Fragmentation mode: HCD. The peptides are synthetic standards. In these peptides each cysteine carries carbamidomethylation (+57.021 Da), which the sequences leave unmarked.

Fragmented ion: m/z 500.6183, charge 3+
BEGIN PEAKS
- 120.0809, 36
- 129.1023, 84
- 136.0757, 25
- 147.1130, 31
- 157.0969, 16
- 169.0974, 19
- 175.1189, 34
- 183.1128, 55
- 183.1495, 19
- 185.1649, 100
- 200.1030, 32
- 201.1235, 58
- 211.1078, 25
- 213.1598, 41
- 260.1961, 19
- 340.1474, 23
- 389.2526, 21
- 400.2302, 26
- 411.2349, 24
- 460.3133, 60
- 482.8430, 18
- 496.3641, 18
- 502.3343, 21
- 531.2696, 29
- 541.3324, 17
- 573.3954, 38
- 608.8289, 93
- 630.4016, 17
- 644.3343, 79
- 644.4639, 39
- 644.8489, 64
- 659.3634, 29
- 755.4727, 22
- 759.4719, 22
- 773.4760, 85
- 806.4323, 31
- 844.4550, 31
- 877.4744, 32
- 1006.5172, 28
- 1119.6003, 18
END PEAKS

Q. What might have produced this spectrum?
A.
- VIAPLEAFKMPQR | 0.99

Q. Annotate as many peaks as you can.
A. 120.0809 (Imm-F); 175.1189 (y1); 185.1649 (a2); 213.1598 (b2); 400.2302 (y3); 531.2696 (y4); 608.8289 (y10++); 659.3634 (y5); 806.4323 (y6); 877.4744 (y7); 1006.5172 (y8); 1119.6003 (y9)

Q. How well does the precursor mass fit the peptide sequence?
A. The m/z calculates to 500.6183, so the error is 0.0 ppm.

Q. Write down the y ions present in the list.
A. y1, y3, y4, y5, y6, y7, y8, y9 and y10.

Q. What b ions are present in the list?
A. b2.

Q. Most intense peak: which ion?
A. The peak at m/z 185.1649 is a2: the first 2 residues (VI), charge 1+, minus CO.